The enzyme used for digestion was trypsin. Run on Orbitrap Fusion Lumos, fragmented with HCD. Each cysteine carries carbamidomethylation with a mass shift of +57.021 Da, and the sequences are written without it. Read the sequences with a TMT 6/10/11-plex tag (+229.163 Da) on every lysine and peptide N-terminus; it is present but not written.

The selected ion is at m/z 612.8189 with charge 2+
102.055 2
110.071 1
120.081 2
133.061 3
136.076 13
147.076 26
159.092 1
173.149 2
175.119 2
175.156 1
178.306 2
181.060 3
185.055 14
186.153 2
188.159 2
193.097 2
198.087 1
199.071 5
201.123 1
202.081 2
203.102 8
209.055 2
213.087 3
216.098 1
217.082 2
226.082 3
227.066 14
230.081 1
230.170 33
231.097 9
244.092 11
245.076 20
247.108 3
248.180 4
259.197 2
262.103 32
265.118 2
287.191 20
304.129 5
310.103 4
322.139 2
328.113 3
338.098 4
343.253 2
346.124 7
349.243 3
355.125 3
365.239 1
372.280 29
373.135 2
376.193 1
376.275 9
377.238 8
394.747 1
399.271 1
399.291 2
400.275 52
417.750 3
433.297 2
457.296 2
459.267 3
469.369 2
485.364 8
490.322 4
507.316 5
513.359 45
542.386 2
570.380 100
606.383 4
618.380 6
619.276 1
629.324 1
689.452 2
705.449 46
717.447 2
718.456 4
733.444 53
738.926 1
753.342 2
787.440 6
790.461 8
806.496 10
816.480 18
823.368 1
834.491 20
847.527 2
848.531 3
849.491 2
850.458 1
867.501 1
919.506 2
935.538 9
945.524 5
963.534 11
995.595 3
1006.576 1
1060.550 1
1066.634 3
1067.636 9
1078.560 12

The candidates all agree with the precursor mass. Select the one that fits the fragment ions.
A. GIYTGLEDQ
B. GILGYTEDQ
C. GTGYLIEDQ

B - GILGYTEDQ. How many b and y ions match? 7 for A, 10 for B and 6 for C.

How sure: 0.99
Peak labels: 570.380 b4; 733.444 b5; 400.275 b2; 705.449 a5; 513.359 b3; 230.170 cleaved tag; 262.103 y2; 372.280 a2; 147.076 y1; 287.191 b1; 834.491 b6; 245.076 y2-NH3; 816.480 b6-H2O; 136.076 imm(Y); 1078.560 b8; 244.092 y2-H2O; 963.534 b7; 806.496 a6; 231.097 internal-TE; 935.538 a7; 485.364 a3; 203.102 internal-TE-CO; 346.124 internal-TED; 304.129 internal-GYT-H2O; 945.524 b7-H2O; 213.087 internal-TE-H2O; 247.108 internal-YT-H2O; 328.113 internal-TED-H2O; 542.386 a4; 259.197 a1; 265.118 internal-YT; 102.055 imm(E); 322.139 internal-GYT; 373.135 y3-H2O; 1060.550 b8-H2O